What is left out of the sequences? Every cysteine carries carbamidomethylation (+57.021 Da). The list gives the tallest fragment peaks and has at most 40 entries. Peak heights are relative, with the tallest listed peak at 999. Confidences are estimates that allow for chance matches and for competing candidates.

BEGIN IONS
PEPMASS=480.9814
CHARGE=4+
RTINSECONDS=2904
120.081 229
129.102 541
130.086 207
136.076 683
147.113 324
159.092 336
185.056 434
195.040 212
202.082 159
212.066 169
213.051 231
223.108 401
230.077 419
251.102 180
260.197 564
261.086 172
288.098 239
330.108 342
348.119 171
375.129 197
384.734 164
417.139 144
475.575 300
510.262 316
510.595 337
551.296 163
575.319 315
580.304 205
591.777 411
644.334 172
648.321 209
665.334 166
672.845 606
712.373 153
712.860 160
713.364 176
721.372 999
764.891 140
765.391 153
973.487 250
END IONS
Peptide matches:
- DNYSPGWKFNHWELK	99%
Theoretical neutral mass: 1919.8955 Da | From protein: Bifunctional glutamate/proline--tRNA ligase (EPRS1, P07814) | Location: 1347-1361 | Taxon: Homo sapiens | Observed mass: 1919.896 Da | Order not fixed by the main ion series: D1-N2, F9-N10, W12-E13
Fragment annotation: 120.081 is Imm-F | 129.102 is y1-H2O | 130.086 is y1-NH3 | 136.076 is Imm-Y | 147.113 is y1 | 159.092 is Imm-W | 202.082 is a2 | 212.066 is b2-H2O | 213.051 is b2-NH3 | 223.108 is int(YS-CO) | 230.077 is b2 | 251.102 is int(YS) | 260.197 is y2 | 375.129 is b3-H2O | 510.262 is y12+++ | 510.595 is y12+++ isotope | 551.296 is y8++ | 575.319 is y4 | 644.334 is y9++ | 672.845 is y10++ | 712.373 is y5 | 712.860 is y11-NH3++ | 713.364 is y11-NH3++ isotope | 721.372 is y11++ | 764.891 is y12++ | 765.391 is y12++ isotope | 973.487 is y7

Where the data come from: The material is from Homo sapiens. The digestion used trypsin. The method of fragmentation was HCD.